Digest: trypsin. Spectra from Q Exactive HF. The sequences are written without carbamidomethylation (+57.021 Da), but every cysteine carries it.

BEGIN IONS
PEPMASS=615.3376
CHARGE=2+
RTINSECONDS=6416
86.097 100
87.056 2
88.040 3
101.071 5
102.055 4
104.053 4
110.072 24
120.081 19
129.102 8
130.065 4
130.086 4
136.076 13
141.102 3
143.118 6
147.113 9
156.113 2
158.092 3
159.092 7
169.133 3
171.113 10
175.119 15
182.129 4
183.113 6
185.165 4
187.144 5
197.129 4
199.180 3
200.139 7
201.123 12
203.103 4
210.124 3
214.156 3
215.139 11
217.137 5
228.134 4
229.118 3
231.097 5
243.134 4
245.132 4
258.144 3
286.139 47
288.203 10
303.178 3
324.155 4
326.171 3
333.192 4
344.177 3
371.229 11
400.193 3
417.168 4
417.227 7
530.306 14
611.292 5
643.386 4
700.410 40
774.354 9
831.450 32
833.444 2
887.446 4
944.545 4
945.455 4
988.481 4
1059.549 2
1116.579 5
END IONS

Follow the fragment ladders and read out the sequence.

Precursor neutral mass is 1228.661 Da (m/z 615.3376, charge state 2+).

y series (read from the C-terminus; start 19.018, water plus a proton):
y1 175.119: +156.101 = R
y2 303.178: +128.059 = Q
y3 417.227: +114.049 = N
y4 530.306: +113.079 = L/I
y5 643.386: +113.080 = L/I
y6 700.410: +57.024 = G
y7 831.450: +131.040 = M
y8 944.545: +113.095 = L/I
y10 1116.579: +172.034 = a gap, perhaps D + G
From the last y ion to the whole peptide (MH+): 113.09 = L/I

b ions: N-terminus first, starting mass one proton (1.007):
b2 171.113: +170.106 = a gap, perhaps A + V, or G + L/I
b3 286.139: +115.026 = D

The complement of y 1116.579 lies 57.02 from b 171.113: G

The spectrum is assigned to LGDIMGILNQR, calculated mass 1228.660 Da. Telling L from I takes more than these masses.

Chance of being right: 0.99
Fragment annotation:
86.097	Imm-L/I
87.056	Imm-N
88.040	Imm-D
101.071	Imm-Q
104.053	Imm-M
143.118	a2
158.092	y1-NH3
171.113	b2
175.119	y1
200.139	internal LN-CO
201.123	internal DI-CO
217.137	internal IM-CO
228.134	internal LN
229.118	internal DI
245.132	internal IM
258.144	a3
286.139	b3
303.178	y2
400.193	y3-NH3
417.227	y3
530.306	y4
643.386	y5
700.410	y6
831.450	y7
944.545	y8
1059.549	y9
1116.579	y10